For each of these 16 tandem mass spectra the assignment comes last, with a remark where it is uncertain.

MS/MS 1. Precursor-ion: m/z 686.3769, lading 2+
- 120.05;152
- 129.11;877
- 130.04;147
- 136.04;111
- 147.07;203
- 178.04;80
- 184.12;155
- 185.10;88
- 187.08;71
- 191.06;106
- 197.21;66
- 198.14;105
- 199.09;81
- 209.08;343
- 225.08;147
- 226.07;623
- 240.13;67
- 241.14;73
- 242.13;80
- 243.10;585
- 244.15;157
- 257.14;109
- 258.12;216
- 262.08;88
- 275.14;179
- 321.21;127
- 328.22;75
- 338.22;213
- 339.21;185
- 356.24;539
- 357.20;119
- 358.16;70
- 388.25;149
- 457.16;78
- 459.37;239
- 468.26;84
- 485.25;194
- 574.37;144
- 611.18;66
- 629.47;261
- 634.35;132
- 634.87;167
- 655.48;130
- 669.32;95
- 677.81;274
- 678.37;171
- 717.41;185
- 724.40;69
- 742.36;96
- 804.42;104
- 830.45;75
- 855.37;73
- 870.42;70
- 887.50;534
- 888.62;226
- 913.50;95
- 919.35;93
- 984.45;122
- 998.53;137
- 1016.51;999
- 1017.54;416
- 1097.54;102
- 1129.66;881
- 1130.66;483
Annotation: y9 = 1016.51, y10 = 1129.66, y1-18 = 129.11, b2-17 = 226.07, b2 = 243.10, b3 = 356.24, y8 = 887.50, y10 13C = 1130.66, y9 13C = 1017.54, y11(2+) = 629.47, y4 = 459.37, y8 13C = 888.62, y2-17 = 258.12, b3-18 = 338.22, y1 = 147.07, b4 = 485.25, y6 = 717.41, y2 = 275.14, y3 = 388.25, b2-18 = 225.08, y5 = 574.37, y9-18 = 998.53, b6 = 655.48, b9 = 984.45, b3 13C = 357.20, y2-18 = 257.14, b10 = 1097.54, b8 = 913.50, b4-17 = 468.26, y7 = 830.45, a3 = 328.22, y8-17 = 870.42
Sequence: NKLEGLE[+14.0157]DALQK (confidence 0.85)
Modified residues: methylation on E7
Theoretical neutral mass: 1370.7405 Da
Error: -0.9 ppm
Share of listed intensity explained: 71%
Cleavages seen: 11 of 11
Measured neutral mass: 1370.739 Da

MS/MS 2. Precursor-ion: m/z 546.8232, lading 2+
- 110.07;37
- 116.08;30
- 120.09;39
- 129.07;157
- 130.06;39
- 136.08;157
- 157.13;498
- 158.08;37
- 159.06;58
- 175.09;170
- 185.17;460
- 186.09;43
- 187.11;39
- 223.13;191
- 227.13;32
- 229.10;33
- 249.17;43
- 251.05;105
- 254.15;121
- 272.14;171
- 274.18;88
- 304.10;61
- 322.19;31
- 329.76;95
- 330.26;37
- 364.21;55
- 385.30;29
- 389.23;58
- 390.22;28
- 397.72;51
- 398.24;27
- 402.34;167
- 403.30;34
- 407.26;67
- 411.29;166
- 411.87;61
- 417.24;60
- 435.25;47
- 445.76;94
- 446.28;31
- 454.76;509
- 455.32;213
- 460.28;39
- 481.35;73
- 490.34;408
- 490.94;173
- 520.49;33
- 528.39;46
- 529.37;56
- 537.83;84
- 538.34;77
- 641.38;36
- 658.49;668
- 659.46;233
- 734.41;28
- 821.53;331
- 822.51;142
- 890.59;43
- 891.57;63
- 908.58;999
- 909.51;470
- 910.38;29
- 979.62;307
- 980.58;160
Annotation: y7 = 908.58, y5 = 658.49, y7(2+) = 454.76, a2 = 157.13, y7 13C = 909.51, b2 = 185.17, y8(2+) = 490.34, y6 = 821.53, y8 = 979.62, y5 13C = 659.46, b3 = 272.14, y1 = 175.09, y3 = 402.34, y6(2+) = 411.29, y8 13C = 980.58, imm. Y = 136.08, y6 13C = 822.51, b3-18 = 254.15, y5(2+) = 329.76, y7-18(2+) = 445.76, y2 = 274.18, precursor-18(2+) = 537.83, a4 = 407.26, y7-17 = 891.57, b4-18 = 417.24, b4 = 435.25, y4-17 = 528.39, y5-17 = 641.38, y3 13C = 403.30, y3-17 = 385.30
Sequence: LASYLE[+14.0157]KVR (confidence 0.90)
Modified residues: methylation on E6
Theoretical neutral mass: 1091.6339 Da
Error: -1.9 ppm
Share of listed intensity explained: 77%
Cleavages seen: 7 of 8
Measured neutral mass: 1091.632 Da

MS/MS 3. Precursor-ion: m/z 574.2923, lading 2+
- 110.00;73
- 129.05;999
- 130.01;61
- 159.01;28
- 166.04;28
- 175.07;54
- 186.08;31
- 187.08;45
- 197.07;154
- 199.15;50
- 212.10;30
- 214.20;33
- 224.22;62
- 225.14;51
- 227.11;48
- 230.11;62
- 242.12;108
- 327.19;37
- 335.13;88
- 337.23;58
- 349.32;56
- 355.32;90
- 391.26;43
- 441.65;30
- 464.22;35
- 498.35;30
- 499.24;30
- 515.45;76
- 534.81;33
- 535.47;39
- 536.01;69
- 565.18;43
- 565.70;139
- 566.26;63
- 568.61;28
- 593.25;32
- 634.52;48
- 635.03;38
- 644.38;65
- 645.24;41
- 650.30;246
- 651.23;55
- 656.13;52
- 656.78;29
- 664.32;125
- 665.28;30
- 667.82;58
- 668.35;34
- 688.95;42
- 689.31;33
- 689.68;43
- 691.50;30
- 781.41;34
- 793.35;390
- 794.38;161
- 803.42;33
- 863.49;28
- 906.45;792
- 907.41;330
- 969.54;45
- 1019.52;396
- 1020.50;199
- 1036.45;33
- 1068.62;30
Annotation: y7 = 906.45, y8 = 1019.52, y6 = 793.35, y7 13C = 907.41, y5 = 650.30, y8 13C = 1020.50, y6 13C = 794.38, b2 = 242.12, b3 = 355.32, y2 = 335.13, b2-18 = 224.22, b3-18 = 337.23, y5 13C = 651.23, y1 = 175.07, y3 = 464.22, a2 = 214.20, y4 = 593.25, b4 = 498.35
Sequence: KLLE[+14.0157]GEEC[+57.0215]R (confidence 0.90)
Modified residues: methylation on E4 and carbamidomethylation on C8
Theoretical neutral mass: 1146.5703 Da
Error: -0.2 ppm
Share of listed intensity explained: 50%
Cleavages seen: 8 of 8
Measured neutral mass: 1146.570 Da

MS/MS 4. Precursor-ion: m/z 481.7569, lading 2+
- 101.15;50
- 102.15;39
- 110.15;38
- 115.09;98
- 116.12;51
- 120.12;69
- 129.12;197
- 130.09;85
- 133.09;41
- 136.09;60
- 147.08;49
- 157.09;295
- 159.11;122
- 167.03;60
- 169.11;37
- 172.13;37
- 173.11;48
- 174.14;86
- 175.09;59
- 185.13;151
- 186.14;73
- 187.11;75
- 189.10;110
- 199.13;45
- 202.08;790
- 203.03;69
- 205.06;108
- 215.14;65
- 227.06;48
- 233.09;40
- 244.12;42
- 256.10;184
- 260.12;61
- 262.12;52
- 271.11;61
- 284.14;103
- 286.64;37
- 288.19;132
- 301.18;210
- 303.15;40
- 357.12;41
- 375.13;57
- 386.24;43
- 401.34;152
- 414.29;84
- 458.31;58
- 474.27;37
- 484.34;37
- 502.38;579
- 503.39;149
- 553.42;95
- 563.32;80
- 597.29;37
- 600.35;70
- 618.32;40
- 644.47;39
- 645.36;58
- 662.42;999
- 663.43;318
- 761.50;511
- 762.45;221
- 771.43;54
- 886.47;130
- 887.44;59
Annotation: y5 = 662.42, b2 = 202.08, y4 = 502.38, y6 = 761.50, y5 13C = 663.43, y6 13C = 762.45, b3 = 301.18, y3 = 401.34, b2-17 = 185.13, y4 13C = 503.39, y2 = 288.19, y1 = 189.10, b3-17 = 284.14, a2 = 174.14, y2-17 = 271.11, y5-17 = 645.36, y5-18 = 644.47, y1-17 = 172.13, y4-18 = 484.34
Sequence: SNVC[+57.0215]TLVR[+14.0157] (confidence 0.90)
Modified residues: carbamidomethylation on C4 and methylation on R8
Theoretical neutral mass: 961.5015 Da
Error: -2.3 ppm
Share of listed intensity explained: 60%
Cleavages seen: 6 of 7
Measured neutral mass: 961.499 Da

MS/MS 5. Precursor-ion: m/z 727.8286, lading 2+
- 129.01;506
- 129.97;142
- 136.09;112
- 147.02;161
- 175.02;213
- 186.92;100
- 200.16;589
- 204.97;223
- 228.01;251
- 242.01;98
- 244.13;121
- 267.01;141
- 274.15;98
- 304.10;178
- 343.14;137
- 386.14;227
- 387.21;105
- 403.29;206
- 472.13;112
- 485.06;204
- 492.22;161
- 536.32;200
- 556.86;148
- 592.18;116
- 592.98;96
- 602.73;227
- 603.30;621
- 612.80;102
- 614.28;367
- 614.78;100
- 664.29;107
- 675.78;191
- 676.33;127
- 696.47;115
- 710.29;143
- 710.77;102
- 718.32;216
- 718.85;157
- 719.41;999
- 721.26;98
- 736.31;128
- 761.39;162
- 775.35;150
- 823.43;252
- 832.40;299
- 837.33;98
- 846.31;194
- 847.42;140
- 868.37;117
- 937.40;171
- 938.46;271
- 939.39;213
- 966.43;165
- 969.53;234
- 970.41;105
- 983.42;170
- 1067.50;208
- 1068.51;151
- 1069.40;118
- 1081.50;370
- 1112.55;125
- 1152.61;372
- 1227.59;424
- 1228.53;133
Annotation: a2 = 200.16, y10 = 1227.59, y10(2+) = 614.28, b2 = 228.01, y3-17 = 386.14, y1 = 175.02, y3 = 403.29, y7 = 846.31, y2 = 304.10, b8 = 937.40, y8 = 983.42, y8(2+) = 492.22, precursor-18(2+) = 718.85, y6 = 775.35, y9(2+) = 556.86, b3 = 343.14, y10 13C = 1228.53, y9 = 1112.55, b5-17 = 592.18, b4 = 472.13
Sequence: NIDEHANE[+14.0157]DVER (confidence 0.65); NIDEHANED[+14.0157]VER (confidence 0.15)
Localization is not certain.
Measured neutral mass: 1453.643 Da

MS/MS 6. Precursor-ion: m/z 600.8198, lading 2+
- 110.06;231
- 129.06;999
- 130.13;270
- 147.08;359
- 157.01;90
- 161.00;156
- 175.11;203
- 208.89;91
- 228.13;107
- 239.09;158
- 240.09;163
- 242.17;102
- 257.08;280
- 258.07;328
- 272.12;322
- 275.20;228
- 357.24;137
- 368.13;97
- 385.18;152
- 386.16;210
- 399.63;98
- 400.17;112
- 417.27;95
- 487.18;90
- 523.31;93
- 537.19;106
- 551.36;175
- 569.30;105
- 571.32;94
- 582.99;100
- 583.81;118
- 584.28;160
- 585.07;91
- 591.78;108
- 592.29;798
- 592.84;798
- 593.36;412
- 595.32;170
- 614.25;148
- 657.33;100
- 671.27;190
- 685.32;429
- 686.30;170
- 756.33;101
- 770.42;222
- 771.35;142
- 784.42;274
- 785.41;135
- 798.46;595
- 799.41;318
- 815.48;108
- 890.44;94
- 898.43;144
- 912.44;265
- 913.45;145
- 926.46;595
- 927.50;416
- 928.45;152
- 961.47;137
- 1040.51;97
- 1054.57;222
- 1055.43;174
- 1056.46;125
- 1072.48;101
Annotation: a1 or y1-18 = 129.06, precursor-18(2+) = 592.29, b8 = 926.46, b7 = 798.46, b6 = 685.32, b8 13C = 927.50, y1 = 147.08, b7 13C = 799.41, y2-18 = 257.08, y2 = 275.20, a7 = 770.42, b9 = 1054.57, b9 13C = 1055.43, b6 13C = 686.30, y3-18 = 385.18, b5 = 614.25, b3 = 357.24, b2 = 228.13, a6 = 657.33
Sequence: RAEE[+14.0157]NALQQK (confidence 0.80)
Measured neutral mass: 1199.625 Da

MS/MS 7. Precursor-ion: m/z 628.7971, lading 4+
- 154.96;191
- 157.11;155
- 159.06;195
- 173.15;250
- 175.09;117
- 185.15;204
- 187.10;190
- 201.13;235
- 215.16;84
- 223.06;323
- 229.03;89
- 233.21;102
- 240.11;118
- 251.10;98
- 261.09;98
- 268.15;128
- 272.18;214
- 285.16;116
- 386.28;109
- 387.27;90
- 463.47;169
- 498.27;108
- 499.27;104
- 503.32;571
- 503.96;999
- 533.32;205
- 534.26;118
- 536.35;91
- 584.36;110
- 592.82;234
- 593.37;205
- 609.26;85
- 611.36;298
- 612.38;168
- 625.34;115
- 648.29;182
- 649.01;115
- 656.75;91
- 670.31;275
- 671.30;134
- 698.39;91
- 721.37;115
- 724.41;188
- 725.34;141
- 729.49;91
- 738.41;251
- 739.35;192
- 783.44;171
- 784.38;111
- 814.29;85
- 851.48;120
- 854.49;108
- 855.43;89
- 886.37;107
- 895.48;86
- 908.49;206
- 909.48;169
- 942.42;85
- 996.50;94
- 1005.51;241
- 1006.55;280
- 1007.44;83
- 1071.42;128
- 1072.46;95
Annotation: y5 = 670.31, y11(2+) = 592.82, y2 = 272.18, y8-17 = 908.49, y4 = 533.32, y6 = 783.44, y1-18 = 157.11, y5 13C = 671.30, b9 = 1071.42, y1 = 175.09, b2 = 285.16, y13(2+) = 721.37, y6 13C = 784.38, y3 = 386.28, y7 = 854.49, b9 13C = 1072.46, b9(2+) = 536.35, b8 = 942.42, y15(2+) = 814.29
Sequence: FHVN[+0.9840]LLC[+57.0215]GEEQGSDAALHFNPR (confidence 0.95)
Modified residues: deamidation on N4 and carbamidomethylation on C7
Theoretical neutral mass: 2511.1601 Da
Error: -0.3 ppm
Share of listed intensity explained: 25%
Cleavages seen: 12 of 21
Measured neutral mass: 2511.159 Da

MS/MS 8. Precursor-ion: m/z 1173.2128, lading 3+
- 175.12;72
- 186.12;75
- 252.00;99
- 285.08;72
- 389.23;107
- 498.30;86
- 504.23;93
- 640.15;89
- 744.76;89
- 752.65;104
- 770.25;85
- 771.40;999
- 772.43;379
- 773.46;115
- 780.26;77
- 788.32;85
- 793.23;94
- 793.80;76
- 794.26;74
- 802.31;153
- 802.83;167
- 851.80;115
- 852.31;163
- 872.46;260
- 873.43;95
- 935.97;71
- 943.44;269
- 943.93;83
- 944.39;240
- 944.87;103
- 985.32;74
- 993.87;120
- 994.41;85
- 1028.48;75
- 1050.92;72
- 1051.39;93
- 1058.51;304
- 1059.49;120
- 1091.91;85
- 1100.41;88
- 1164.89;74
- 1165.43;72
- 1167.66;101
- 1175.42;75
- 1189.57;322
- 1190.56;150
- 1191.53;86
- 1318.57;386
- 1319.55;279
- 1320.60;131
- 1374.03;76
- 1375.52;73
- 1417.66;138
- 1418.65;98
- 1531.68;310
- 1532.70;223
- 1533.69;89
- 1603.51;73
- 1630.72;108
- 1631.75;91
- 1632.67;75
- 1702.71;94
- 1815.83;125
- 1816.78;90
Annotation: y7 = 771.40, y12 = 1318.57, y7 13C = 772.43, y11 = 1189.57, y14 = 1531.68, y10 = 1058.51, y12 13C = 1319.55, y9 = 943.44, y8 = 872.46, y14 13C = 1532.70, b13(2+) = 802.83, b14(2+) = 852.31, y11 13C = 1190.56, y13 = 1417.66, y17 = 1815.83, y10 13C = 1059.49, b17(2+) = 993.87, y15 = 1630.72, y3 = 389.23, b12(2+) = 752.65, b16(2+) = 944.87, b2 = 252.00, y13 13C = 1418.65, y8 13C = 873.43, b14 = 1702.71, y4 = 504.23, b18(2+) = 1051.39, y15 13C = 1631.75, y17 13C = 1816.78, b19(2+) = 1100.41, b6 = 770.25, b19-17(2+) or b19-18(2+) = 1091.91, b24(2+) = 1374.03, y3-18(2+) = 186.12, b20(2+) = 1164.89, b11 = 1375.52, b13 = 1603.51, y1 = 175.12
Sequence: NHEEEMKEFSNQ[+0.9840]VVGQVNVEMDATPGIDLTR (confidence 0.45); N[+0.9840]HEEEMKEFSNQVVGQVNVEMDATPGIDLTR (confidence 0.15); NHEEEMKEFSN[+0.9840]QVVGQVNVEMDATPGIDLTR (confidence 0.10)
Localization is not certain.
Measured neutral mass: 3516.617 Da

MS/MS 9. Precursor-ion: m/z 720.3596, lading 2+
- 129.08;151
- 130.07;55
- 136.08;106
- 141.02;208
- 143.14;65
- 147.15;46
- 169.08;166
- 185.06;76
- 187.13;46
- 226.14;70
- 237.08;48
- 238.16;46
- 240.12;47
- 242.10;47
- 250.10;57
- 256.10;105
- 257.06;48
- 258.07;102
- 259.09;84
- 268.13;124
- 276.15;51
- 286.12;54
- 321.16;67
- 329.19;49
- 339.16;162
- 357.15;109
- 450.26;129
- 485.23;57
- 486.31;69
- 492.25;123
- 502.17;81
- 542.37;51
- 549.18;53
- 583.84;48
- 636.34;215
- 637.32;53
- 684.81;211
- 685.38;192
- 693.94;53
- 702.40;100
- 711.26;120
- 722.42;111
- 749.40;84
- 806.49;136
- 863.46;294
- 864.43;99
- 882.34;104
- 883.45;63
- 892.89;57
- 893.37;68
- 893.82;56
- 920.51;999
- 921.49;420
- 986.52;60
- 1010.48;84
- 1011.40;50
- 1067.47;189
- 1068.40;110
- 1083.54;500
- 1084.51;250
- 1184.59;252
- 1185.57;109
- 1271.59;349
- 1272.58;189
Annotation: y10 = 920.51, y11 = 1083.54, y10 13C = 921.49, y13 = 1271.59, y9 = 863.46, y12 = 1184.59, y11 13C = 1084.51, y6 = 636.34, y14(2+) = 684.81, a2 = 141.02, y13 13C = 1272.58, b2 = 169.08, b4-18 = 339.16, y8 = 806.49, y4 = 450.26, a5 = 492.25, precursor-18(2+) = 711.26, b4 = 357.15, y12 13C = 1185.57, imm. Y = 136.08, b3 = 256.10, y2-18 = 258.07, y9 13C = 864.43, y7 = 749.40, b5-18 = 502.17, y6 13C = 637.32, y11(2+) = 542.37, y2 = 276.15, a4 = 329.19, y12-18(2+) = 583.84
Sequence: APSTYGGGLSVSSSR[+14.0157] (confidence 0.90)
Modified residues: methylation on R15
Theoretical neutral mass: 1438.7052 Da
Error: -0.4 ppm
Share of listed intensity explained: 69%
Cleavages seen: 11 of 14
Measured neutral mass: 1438.705 Da

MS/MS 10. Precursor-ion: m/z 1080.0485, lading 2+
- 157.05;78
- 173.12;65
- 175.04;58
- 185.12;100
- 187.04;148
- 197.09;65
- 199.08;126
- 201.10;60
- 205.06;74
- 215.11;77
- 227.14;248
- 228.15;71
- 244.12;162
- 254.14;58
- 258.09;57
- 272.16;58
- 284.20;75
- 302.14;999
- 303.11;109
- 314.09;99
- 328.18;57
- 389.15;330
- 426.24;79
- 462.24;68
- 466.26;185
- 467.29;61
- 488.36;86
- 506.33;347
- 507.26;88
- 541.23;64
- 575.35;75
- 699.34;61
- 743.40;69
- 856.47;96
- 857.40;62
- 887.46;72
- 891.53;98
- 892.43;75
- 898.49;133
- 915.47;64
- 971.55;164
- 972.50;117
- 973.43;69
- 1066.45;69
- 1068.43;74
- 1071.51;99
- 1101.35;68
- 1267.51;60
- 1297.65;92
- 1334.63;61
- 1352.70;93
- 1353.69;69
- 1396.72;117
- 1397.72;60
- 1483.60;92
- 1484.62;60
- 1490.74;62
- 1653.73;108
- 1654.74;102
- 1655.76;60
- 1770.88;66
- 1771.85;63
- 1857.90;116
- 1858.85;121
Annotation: y3 = 302.14, b4 = 506.33, y4 = 389.15, b9 = 971.55, y2-18 = 187.04, b18 13C = 1858.85, b13 = 1396.72, b9 13C = 972.50, b18 = 1857.90, y17 = 1653.73, y17 13C = 1654.74, b8 = 856.47, b12 = 1297.65, b4 13C = 507.26, b4-18 = 488.36, a5 = 575.35, y3-18 = 284.20, b10 = 1068.43, y2 = 205.06, b17 = 1770.88, b17 13C = 1771.85, b8 13C = 857.40, b13 13C = 1397.72
Sequence: KYTLPPGVDPTQVSSSLSPEG (confidence 0.99)
Modified residues: none
Theoretical neutral mass: 2158.0794 Da
Error: +1.4 ppm
Share of listed intensity explained: 51%
Cleavages seen: 9 of 20
Measured neutral mass: 2158.082 Da

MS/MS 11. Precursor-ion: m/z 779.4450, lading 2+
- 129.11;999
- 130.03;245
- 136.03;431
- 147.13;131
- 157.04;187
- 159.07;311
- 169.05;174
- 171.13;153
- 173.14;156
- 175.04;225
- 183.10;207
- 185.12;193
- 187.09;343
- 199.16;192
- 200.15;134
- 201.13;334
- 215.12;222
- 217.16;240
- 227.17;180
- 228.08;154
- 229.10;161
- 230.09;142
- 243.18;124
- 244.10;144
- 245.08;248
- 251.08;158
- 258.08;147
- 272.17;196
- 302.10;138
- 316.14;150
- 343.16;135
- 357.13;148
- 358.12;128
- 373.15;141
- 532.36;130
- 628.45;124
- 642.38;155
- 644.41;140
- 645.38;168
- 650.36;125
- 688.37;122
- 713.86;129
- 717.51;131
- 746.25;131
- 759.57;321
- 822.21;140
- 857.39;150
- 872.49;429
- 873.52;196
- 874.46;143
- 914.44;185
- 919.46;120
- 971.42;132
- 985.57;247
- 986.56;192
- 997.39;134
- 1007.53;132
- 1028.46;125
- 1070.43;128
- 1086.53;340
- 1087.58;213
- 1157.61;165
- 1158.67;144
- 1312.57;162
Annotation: a2 = 129.11, y7 = 872.49, y9 = 1086.53, y6 = 759.57, y8 = 985.57, y1 = 175.04, y9 13C = 1087.58, b3 = 272.17, y7 13C = 873.52, y8 13C = 986.56, b2 = 157.04, b9 = 914.44, y10 = 1157.61, a3 = 244.10, y10 13C = 1158.67, a4 = 373.15, y5 = 644.41
Sequence: GVDEATIIDILTK[+14.0157]R (confidence 0.80)
Measured neutral mass: 1556.875 Da

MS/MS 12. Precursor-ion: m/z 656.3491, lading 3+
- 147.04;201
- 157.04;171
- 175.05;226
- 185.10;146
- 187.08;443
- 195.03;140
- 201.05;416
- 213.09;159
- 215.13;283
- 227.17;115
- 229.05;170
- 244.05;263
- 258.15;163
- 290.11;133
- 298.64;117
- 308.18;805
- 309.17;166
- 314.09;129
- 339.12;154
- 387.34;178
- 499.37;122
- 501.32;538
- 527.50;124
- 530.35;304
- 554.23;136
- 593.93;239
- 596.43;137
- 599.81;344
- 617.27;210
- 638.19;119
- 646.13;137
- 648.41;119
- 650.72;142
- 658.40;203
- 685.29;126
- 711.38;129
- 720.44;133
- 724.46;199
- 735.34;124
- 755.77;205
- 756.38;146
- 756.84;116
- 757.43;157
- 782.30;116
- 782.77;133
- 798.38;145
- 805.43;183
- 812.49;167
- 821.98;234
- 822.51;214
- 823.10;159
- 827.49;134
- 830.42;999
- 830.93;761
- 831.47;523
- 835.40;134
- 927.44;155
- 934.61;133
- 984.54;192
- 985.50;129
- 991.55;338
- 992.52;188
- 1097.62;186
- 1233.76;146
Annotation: y14(2+) = 830.42, b3 = 308.18, y15(3+) = 599.81, y8 = 991.55, y4 = 530.35, y1 = 175.05, y10(2+) = 617.27, y5 = 658.40, y12(2+) = 724.46, y8 13C = 992.52, y6 = 805.43, y3 = 387.34, y16(2+) = 927.44, y10 = 1233.76, y14(3+) = 554.23, b3-18 = 290.11, y7 = 934.61
Sequence: LGHPDTLNQGEFKE[+14.0157]LVR (confidence 0.85)
Modified residues: methylation on E14
Theoretical neutral mass: 1966.0272 Da
Error: -0.9 ppm
Share of listed intensity explained: 34%
Cleavages seen: 12 of 16
Measured neutral mass: 1966.025 Da

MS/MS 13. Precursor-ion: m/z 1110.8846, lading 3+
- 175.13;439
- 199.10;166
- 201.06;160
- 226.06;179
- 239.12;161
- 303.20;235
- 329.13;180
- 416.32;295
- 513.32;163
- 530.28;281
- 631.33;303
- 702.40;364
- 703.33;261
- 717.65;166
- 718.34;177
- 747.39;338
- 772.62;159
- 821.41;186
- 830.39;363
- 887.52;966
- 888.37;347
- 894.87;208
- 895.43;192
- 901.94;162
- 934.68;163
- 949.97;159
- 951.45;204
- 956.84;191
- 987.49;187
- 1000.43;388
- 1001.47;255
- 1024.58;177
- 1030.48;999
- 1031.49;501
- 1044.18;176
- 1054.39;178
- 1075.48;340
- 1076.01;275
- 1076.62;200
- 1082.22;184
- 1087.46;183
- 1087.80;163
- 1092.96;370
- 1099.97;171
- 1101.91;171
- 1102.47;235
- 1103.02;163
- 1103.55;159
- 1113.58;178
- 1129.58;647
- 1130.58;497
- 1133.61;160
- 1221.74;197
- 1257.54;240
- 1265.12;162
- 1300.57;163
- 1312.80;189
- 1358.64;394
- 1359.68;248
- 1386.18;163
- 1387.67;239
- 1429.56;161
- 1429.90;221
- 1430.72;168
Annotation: y9 = 1030.48, y8 = 887.52, y10 = 1129.58, y9 13C = 1031.49, y10 13C = 1130.58, y1 = 175.13, y12 = 1358.64, b9 = 1000.43, b21-18(2+) or b21-17(2+) = 1092.96, y6 = 702.40, y7 = 830.39, y8 13C = 888.37, b6 = 747.39, y5 = 631.33, y3 = 416.32, y4 = 530.28, b9 13C = 1001.47, y12 13C = 1359.68, y11 = 1257.54, y2 = 303.20, b17(2+) = 894.87, b18(2+) = 951.45, b10 = 1087.46, y21-18(2+) = 1113.58, b21(2+) = 1101.91, y4-17 = 513.32, b2-17 = 239.12
Sequence: VREAMC[+57.0215]PGVSGEDSSLLLATQVE[+14.0157]GQATNLQR (confidence 0.90)
Modified residues: carbamidomethylation on C6 and methylation on E23
Theoretical neutral mass: 3329.6344 Da
Error: -0.7 ppm
Share of listed intensity explained: 58%
Cleavages seen: 17 of 30
Measured neutral mass: 3329.632 Da

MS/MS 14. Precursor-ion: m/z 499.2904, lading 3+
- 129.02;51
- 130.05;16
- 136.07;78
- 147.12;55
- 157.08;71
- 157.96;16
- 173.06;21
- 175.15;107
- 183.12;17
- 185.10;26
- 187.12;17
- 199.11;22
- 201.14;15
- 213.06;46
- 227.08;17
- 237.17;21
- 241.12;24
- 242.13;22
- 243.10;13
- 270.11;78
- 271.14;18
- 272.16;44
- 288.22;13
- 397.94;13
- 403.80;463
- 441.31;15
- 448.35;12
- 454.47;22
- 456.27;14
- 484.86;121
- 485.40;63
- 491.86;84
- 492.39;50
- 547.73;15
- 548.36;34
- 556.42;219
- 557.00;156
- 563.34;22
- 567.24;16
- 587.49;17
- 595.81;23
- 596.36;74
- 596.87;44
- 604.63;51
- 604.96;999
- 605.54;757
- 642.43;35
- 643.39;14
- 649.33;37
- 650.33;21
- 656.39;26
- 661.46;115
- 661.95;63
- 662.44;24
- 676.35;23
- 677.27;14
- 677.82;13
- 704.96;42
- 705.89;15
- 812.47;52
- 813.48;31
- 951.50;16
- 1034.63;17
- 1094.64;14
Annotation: y11(2+) = 604.96, y11(3+) = 403.80, y10(2+) = 556.42, y12(2+) = 661.46, b2 = 175.15, y9(2+) = 491.86, b3-18 = 270.11, b2-18 = 157.08, y4-17 = 485.40, a2 = 147.12, y7 = 812.47, y13(2+) = 704.96, b11(2+) = 548.36, y7 13C = 813.48, y6 = 656.39
Sequence: SSLPEGIRPGTVLR[+14.0157] (confidence 0.65); SSLPE[+14.0157]GIRPGTVLR (confidence 0.20)
Localization is not certain.
Measured neutral mass: 1494.849 Da

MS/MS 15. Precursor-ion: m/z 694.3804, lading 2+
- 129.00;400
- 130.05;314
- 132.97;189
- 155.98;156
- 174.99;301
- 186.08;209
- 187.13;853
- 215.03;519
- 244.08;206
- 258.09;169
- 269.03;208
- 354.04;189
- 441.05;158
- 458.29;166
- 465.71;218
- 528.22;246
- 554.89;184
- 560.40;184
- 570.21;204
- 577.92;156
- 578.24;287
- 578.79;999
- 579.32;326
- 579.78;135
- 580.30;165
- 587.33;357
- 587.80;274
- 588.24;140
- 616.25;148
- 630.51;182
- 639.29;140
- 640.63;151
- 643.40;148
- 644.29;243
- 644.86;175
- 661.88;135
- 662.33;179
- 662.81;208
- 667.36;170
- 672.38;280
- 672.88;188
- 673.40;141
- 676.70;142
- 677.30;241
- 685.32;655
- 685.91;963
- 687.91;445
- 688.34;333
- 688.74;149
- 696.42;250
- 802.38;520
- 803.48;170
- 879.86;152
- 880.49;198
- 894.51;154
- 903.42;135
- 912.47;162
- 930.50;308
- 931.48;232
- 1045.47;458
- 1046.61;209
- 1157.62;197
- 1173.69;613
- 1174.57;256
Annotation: a2 = 187.13, precursor-18(2+) = 685.32, y9 = 1173.69, y6 = 802.38, b2 = 215.03, y8 = 1045.47, y9(2+) = 587.33, y5 = 688.34, y7 = 930.50, y1 = 174.99, y9 13C = 1174.57, y7 13C = 931.48, y7(2+) = 465.71, y8 13C = 1046.61, y6 13C = 803.48, b4 = 458.29, y7-18 = 912.47, b4-17 = 441.05
Sequence: TIQDKNKEIE[+14.0157]R (confidence 0.45); TIQDKNKE[+14.0157]IER (confidence 0.45)
Localization is not certain.
Measured neutral mass: 1386.746 Da

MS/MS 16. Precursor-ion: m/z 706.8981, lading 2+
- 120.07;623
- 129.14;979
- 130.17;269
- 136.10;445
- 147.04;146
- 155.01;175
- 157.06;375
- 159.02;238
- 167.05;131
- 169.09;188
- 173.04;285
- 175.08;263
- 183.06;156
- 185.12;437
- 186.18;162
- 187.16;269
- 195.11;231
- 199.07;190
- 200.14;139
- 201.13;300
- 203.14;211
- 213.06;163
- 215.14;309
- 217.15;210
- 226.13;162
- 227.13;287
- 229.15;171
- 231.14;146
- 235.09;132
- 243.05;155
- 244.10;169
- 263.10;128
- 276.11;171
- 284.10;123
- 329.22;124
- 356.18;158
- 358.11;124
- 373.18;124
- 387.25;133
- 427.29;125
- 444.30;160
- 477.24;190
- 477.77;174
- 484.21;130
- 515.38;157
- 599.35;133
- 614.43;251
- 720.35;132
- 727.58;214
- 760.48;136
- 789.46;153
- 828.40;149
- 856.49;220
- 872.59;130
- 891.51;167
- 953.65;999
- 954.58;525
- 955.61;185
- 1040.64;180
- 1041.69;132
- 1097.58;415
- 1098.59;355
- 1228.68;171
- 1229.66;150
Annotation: y9 = 953.65, y9 13C = 954.58, b2 = 185.12, y11 = 1097.58, a2 or y1-18 = 157.06, y11 13C = 1098.59, y1 = 175.08, y6 = 614.43, y8 = 856.49, y7 = 727.58, y9(2+) = 477.24, y10 = 1040.64, y12 = 1228.68, y4 = 444.30, y3-17 or b4-17 = 356.18, y5 = 515.38, y12 13C = 1229.66, y10 13C = 1041.69, b2-18 = 167.05, y4-17 = 427.29, b4 or y3 = 373.18
Sequence: ALMGSPQ[+0.9840]LVAAVVR (confidence 0.99)
Modified residues: deamidation on Q7
Theoretical neutral mass: 1411.7857 Da
Error: -2.9 ppm
Share of listed intensity explained: 38%
Cleavages seen: 10 of 13
Measured neutral mass: 1411.782 Da

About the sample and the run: The material is from Homo sapiens. Pilot clinical proteomics study testing whether proteins measured in residual ThinPrep cervical cytology samples (notably MCM3 and EVPL) can discriminate women with no lesion (NILM), ASC-US and low-grade lesion or worse (≥LSIL). These runs are the label-free DDA shotgun analyses of individual patient ThinPrep samples, measured in monthly batches on two Orbitrap instruments; targeted PRM was used for quantification. The proteins underwent trypsin digestion. Fragment tolerance: 0.5 m/z.